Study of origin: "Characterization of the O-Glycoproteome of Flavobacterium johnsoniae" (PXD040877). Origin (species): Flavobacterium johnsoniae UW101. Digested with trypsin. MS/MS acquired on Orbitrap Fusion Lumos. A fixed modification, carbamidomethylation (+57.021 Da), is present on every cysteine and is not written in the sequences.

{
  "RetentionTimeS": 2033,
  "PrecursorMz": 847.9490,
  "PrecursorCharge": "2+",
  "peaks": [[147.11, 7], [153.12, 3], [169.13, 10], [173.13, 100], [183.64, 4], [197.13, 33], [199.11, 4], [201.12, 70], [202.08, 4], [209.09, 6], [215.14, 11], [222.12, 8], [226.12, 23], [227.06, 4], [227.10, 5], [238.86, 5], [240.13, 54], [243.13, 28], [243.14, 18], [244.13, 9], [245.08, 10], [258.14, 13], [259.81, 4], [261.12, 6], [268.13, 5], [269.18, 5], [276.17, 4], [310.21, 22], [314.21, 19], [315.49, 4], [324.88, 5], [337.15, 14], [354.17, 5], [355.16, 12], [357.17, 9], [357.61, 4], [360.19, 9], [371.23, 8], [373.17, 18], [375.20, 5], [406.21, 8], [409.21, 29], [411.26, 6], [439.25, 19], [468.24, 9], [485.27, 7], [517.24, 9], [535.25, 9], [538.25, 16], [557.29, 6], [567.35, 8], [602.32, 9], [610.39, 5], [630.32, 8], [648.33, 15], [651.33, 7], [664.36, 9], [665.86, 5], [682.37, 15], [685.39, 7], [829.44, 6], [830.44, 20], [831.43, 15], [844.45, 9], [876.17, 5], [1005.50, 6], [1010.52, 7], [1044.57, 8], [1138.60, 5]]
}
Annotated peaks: [(409.21, "y3"), (538.25, "y4"), (651.33, "y5"), (1010.52, "y8"), (201.12, "b2"), (314.21, "b3"), (557.29, "b5"), (685.39, "b6"), (1044.57, "b9"), (829.44, "y7-H2O"), (830.44, "b7-H2O"), (831.43, "b7-NH3"), (173.13, "a2"), (310.21, "int PVI"), (355.16, "int EKD-H2O"), (357.17, "int LEN"), (360.19, "int YPV"), (371.23, "int IEK"), (373.17, "int EKD"), (406.21, "int NKY"), (439.25, "int PVIE"), (485.27, "int LENK"), (535.25, "int ENKY"), (567.35, "int PVIEK"), (682.37, "int PVIEKD")]
Peptide: SILENKYPVIEKDF (0.99)
Modifications: none
Calculated mass: 1693.8927 Da
Error: -5.4 ppm
Bonds covered: 7 of 13
Protein match: Glutamate racemase (murI, A5FJA0)
Residues: 246-259
Species: Flavobacterium johnsoniae
Precursor neutral mass: 1693.883 Da